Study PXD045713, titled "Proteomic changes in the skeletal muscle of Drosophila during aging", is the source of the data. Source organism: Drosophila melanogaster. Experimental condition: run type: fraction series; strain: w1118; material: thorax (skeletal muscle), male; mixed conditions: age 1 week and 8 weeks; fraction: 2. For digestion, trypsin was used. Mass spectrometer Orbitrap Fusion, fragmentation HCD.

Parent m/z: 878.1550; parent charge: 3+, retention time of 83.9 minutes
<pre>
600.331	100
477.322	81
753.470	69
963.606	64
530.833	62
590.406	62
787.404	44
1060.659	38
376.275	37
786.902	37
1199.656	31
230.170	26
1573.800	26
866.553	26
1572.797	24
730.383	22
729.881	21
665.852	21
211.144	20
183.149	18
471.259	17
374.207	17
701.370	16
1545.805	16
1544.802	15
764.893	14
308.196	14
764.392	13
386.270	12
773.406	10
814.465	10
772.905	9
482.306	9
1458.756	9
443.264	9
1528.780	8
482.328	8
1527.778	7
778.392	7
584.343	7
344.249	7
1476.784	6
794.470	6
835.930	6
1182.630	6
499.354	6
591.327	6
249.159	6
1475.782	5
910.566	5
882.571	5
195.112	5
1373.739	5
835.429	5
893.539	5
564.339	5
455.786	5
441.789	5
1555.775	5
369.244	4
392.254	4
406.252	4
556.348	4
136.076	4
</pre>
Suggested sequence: [+229.1629]-RLPNTVSSDMAGNPPLYITK[+229.1629]
Probability: 99%
PTMs: a TMT 6/10/11-plex tag on the N-terminus and a TMT 6/10/11-plex tag on K20
Calculated monoisotopic mass: 2631.4460 Da
Precursor mass error: -1.1 ppm
Explained intensity: 89%
Source protein: Fasciclin-1 (Fas1, P10674)
Measured neutral mass: 2631.443 Da
Residues the ladder does not order: P3-T5, S7-D9
Interpreted peaks: 600.331 is b(9)^2 | 477.322 is y(2) | 753.470 is y(4) | 963.606 is y(6) | 530.833 is y(7)^2 | 590.406 is y(3) | 787.404 is b(13)^2 isotope | 1060.659 is y(7) | 376.275 is y(1) | 786.902 is b(13)^2 | 1199.656 is b(9) | 230.170 is cleaved tag | 1573.800 is b(13) isotope | 866.553 is y(5) | 1572.797 is b(13) | 730.383 is b(12)^2 isotope | 729.881 is b(12)^2 | 665.852 is b(10)^2 | 211.144 is internal LP | 183.149 is internal LP-CO | 471.259 is internal PPLY | 374.207 is internal PLY | 701.370 is b(11)^2 | 1545.805 is a(13) isotope | 1544.802 is a(13) | 308.196 is internal PPL | 386.270 is b(1) | 482.306 is y(6)^2 | 1458.756 is b(12) | 482.328 is b(2)-NH3 | 778.392 is b(13)-NH3^2 | 584.343 is internal PPLYI | 794.470 is b(5)-NH3 | 835.930 is b(14)^2 isotope | 1182.630 is b(9)-NH3 | 499.354 is b(2) | 591.327 is b(9)-H2O^2 | 910.566 is b(6) | 882.571 is a(6) | 195.112 is internal PP | 835.429 is b(14)^2 | 893.539 is b(6)-NH3 | 455.786 is b(6)^2 | 1555.775 is b(13)-NH3 | 406.252 is b(5)^2 | 136.076 is imm. Y